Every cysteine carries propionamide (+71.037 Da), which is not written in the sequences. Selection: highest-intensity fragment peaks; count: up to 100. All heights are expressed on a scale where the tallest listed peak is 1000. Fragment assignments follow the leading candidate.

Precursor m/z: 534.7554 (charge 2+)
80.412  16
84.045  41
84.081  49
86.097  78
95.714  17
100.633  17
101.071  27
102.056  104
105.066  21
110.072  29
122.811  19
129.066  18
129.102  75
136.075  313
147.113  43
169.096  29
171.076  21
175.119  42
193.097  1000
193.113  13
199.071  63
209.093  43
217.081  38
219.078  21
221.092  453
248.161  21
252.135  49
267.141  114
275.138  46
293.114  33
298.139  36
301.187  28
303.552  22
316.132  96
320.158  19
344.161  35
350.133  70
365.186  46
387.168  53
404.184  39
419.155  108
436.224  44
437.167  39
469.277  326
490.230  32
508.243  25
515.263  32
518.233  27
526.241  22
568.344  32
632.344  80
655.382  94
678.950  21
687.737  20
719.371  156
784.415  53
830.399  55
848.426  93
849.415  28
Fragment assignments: y1 +K (147.11), y3 +M(+15.99)A (365.19), y4 +A (436.22), y5++ +P (267.14), y6 +V (632.34), y7 +S (719.37), y8 +E (848.43), b2 +GY (221.09), b3 +E (350.13), b4 +S (437.17), y1-H2O (129.10), y3-CH4SO (301.19), y5-CH4SO (469.28), y6-CH4SO (568.34), y7-CH4SO (655.38), y8-CH4SO (784.42), y8-H2O (830.40), b4-H2O (419.16), a2 (193.10), prec-NH3++ (526.24), internal PA (169.10), internal ES-H2O (199.07), internal ES (217.08), internal AM(+15.99) (219.08), internal YE (293.11), internal PAM(+15.99) (316.13), internal PAM(+15.99)A (387.17), imm(E-H2O) (84.05), imm(K-NH3) (84.08), imm(E) (102.06), imm(Y) (136.08)
Top candidate: GYESVPAM(+15.99)AK
Chance of being right: 0.99
Could also be: none
Mods: oxidation on M8
Formula: C46H73N11O16S
Theoretical neutral mass: 1067.4957 Da
Matched intensity: 82%
Taxon: Bos taurus
Stretches of unproven order: G1-Y2, M8-A9

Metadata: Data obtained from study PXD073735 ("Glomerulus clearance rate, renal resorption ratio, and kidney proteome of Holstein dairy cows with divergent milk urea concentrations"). The biological material was derived from Bos taurus. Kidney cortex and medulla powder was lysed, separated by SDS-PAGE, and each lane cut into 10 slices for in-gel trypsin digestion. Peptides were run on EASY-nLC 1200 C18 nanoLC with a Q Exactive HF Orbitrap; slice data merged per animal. Conditions of this sample: strain: German Holstein; material: kidney cortex and medulla; medium: total mixed ration, 15% crude protein. Digested with trypsin. Instrument used: Q Exactive HF.